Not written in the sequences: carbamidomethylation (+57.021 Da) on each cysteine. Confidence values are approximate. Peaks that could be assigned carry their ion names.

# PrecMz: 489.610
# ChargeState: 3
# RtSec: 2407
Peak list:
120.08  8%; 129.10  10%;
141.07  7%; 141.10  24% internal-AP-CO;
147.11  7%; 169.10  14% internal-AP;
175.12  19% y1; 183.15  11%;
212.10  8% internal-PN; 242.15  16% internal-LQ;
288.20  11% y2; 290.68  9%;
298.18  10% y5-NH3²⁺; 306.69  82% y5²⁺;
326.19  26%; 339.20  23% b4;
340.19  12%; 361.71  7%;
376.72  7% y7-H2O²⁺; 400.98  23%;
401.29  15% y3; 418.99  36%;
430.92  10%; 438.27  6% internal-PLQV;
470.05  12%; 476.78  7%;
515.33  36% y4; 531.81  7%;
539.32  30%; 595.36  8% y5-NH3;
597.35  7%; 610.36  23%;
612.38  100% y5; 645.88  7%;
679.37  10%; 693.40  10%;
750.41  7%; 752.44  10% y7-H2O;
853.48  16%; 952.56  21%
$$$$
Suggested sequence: GAPLQVMSAPNLLR
Match confidence: 90%
PTMs: none
Molecular formula: C64H111N19O18S
Monoisotopic mass: 1465.8075 Da
Bond coverage: 6 of 13
Neutral mass: 1465.808 Da

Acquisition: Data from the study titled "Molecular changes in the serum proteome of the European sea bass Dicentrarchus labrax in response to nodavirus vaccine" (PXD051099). The analysed material came from Dicentrarchus labrax. Sample conditions: material: blood serum. The protease used was trypsin. These spectra were measured on Orbitrap Exploris 480.